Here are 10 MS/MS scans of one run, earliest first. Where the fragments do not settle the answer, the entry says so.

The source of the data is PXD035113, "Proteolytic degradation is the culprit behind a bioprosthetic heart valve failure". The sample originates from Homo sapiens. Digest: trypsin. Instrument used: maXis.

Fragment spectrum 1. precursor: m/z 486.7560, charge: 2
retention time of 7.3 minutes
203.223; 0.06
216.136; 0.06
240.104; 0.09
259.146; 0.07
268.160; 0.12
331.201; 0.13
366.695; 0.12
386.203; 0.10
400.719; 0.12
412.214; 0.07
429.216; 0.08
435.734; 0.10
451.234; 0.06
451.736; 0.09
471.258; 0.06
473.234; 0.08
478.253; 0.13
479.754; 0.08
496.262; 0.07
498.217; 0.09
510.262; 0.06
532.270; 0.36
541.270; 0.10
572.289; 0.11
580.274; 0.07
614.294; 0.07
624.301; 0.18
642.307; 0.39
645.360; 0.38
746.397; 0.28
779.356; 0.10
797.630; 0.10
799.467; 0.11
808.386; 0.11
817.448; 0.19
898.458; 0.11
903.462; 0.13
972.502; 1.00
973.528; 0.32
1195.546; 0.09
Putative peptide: not identified

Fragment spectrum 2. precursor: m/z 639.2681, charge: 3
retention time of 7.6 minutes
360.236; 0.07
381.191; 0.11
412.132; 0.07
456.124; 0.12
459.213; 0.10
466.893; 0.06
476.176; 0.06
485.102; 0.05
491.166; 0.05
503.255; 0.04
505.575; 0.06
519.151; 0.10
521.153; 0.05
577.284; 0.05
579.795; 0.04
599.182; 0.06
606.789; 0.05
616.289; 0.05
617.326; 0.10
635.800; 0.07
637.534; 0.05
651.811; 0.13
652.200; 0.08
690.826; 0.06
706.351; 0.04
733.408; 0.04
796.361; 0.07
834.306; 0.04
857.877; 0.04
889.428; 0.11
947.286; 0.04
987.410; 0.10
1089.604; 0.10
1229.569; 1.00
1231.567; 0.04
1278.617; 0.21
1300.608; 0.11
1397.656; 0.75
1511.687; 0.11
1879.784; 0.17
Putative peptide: EC[Carbamidomethyl]DNPAPQN[Deamidated]GGASC[Carbamidomethyl]PGRK (70%) / something else (30%)
Peak annotations:
mz,ion
360.24,y3
519.15,b4
599.18,b5-NH3
617.33,y5
690.83,y14-NH3^2+
889.43,y9
1229.57,y12
1300.61,y13
1397.66,y14
1511.69,y15

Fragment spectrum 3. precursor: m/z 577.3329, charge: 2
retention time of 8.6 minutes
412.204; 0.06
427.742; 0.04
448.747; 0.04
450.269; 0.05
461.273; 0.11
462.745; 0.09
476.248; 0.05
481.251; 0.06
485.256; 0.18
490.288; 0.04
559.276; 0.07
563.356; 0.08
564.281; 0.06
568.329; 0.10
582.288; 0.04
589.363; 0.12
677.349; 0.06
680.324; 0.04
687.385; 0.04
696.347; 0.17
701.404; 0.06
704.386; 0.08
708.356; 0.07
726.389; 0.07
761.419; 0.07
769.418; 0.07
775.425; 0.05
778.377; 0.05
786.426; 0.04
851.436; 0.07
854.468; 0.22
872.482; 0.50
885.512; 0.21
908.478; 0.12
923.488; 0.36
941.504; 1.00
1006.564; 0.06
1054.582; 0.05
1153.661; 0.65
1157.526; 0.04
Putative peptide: VLS[Dehydrated]PADKTNVK (90%)
Chemical formula: C51H88N14O16 | Intensity explained: 54% | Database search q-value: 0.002 | Residues the ladder does not order: T8-N9, V10-K11
Peak annotations:
mz,ion
427.74,y8-H2O^2+
450.27,b5
461.27,y4
462.75,y9-NH3^2+
568.33,parent-H2O^2+
589.36,y5
704.39,y6
775.43,y7
854.47,y8-H2O
872.48,y8
908.48,b9
923.49,y9-H2O
941.50,y9
1054.58,y10

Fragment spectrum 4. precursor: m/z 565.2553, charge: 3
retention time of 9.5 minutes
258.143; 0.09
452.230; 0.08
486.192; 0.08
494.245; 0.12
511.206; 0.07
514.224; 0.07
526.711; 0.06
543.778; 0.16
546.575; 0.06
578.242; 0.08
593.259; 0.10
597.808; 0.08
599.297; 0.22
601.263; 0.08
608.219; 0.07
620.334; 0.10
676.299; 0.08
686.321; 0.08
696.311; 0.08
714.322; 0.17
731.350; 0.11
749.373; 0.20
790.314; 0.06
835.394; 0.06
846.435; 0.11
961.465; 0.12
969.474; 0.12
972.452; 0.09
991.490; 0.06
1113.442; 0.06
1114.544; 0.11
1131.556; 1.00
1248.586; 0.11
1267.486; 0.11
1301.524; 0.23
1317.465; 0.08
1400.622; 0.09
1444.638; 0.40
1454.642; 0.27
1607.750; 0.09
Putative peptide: S[Dehydrated]YSC[Carbamidomethyl]QVTHEGSTVEK (35%) / something else (65%)
Peak annotations:
mz,ion
258.14,y2-H2O
494.25,y9^2+
543.78,y10^2+
599.30,y11-NH3^2+
608.22,b5
620.33,y6
731.35,y13^2+
749.37,y7
790.31,b7-H2O
969.47,y9-H2O
1113.44,b10-H2O
1301.52,b12-H2O
1400.62,b13-H2O
1444.64,y13-NH3

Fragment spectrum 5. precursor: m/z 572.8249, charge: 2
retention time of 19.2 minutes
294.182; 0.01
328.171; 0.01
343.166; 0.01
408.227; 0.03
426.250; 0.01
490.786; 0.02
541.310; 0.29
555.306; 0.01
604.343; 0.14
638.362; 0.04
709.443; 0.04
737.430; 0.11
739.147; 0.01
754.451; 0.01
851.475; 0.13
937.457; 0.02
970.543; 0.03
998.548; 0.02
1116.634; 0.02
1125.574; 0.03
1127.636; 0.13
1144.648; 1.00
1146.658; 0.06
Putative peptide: [Carbamidomethyl]-LRVDPVNFK (45%) / LRVD[Carbamidomethyl]PVNFK (15%) / something else (40%)
Too few site-determining ions to place the modification firmly.
Peak annotations (top candidate):
mz,ion
294.18,y2
408.23,y3
541.31,b4
604.34,y5
638.36,b5
737.43,b6
851.48,b7
970.54,a8
998.55,b8
1144.65,parent

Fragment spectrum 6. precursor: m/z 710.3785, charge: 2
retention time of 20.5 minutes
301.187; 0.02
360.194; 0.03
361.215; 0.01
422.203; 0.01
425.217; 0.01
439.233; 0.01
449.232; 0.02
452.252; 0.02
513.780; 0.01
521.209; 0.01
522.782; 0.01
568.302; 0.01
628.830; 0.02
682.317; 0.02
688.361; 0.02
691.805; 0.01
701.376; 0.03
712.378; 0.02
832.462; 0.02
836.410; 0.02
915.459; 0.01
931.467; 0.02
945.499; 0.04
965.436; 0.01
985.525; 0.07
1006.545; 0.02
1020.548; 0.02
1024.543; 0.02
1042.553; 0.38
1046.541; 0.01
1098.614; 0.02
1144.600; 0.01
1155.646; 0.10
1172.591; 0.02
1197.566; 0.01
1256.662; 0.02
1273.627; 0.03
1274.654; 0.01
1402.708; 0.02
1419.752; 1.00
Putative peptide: YTLPPSRDELTK (99%)
Chemical formula: C63H102N16O21 | Intensity explained: 78% | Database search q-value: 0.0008 | Peptide ends: one end was not made by the enzyme | Residues the ladder does not order: P5-L10
Peak annotations:
mz,ion
360.19,b3-H2O
682.32,int. PPSRDE
701.38,parent-H2O^2+
945.50,y8
1024.54,y9-H2O
1042.55,y9
1144.60,a10
1155.65,y10
1172.59,b10
1256.66,y11
1273.63,b11
1419.75,parent

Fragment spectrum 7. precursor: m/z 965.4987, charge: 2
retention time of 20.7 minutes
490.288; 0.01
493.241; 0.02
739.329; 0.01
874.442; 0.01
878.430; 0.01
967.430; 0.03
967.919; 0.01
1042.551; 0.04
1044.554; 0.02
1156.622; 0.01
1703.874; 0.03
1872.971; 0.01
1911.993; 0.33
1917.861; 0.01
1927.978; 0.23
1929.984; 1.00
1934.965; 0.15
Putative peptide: [Carbamidomethyl]-EPQVYTLPPSRDELTK (35%) / something else (65%)
Peak annotations:
mz,ion
490.29,y4
493.24,b4-H2O
1042.55,y9
1929.98,parent

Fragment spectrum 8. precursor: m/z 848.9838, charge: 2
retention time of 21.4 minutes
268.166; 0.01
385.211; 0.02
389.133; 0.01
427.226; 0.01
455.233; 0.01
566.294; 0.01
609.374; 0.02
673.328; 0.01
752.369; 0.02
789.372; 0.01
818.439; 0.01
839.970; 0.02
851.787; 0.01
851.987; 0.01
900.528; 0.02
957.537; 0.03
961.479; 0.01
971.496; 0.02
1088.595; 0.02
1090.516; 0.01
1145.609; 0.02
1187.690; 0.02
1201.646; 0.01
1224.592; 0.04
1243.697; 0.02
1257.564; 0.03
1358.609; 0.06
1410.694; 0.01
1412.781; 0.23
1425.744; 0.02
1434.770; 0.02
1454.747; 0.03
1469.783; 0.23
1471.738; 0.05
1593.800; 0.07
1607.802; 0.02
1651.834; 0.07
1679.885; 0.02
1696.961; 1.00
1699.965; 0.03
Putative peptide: unassigned

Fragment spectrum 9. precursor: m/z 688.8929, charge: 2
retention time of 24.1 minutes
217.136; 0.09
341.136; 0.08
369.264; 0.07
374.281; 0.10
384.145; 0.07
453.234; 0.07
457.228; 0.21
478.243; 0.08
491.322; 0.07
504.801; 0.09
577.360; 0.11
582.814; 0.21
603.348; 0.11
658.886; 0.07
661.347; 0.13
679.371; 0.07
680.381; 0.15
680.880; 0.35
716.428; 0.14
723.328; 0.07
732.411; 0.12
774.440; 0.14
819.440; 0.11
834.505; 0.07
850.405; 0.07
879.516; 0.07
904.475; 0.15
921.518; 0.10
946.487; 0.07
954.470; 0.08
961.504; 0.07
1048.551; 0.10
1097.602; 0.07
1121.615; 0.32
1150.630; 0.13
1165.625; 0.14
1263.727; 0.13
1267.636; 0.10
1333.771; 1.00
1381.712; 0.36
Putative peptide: LVDKFLEDVK[Carbamyl]K (30%) / something else (70%)
Peak annotations:
mz,ion
582.81,y9^2+
603.35,b5
661.35,y5
680.38,parent-NH3^2+
716.43,b6
774.44,y6
904.48,y7-NH3
921.52,y7

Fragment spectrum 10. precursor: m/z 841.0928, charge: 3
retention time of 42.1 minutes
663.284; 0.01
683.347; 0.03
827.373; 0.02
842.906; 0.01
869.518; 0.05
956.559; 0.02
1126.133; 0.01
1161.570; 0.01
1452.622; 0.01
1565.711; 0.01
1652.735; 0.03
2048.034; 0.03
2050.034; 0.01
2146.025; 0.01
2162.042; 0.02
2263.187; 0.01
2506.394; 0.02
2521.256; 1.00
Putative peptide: VTASDPLDTLGSEGALSPGGVASLLR plus a potassium ion in place of a proton (+37.956 Da), site not determined (40%) / something else (60%)
Peak annotations:
mz,ion
869.52,y9
956.56,y10
1452.62,b15
1565.71,b16
1652.74,b17
2048.03,y21
2146.03,y22-NH3
2521.26,parent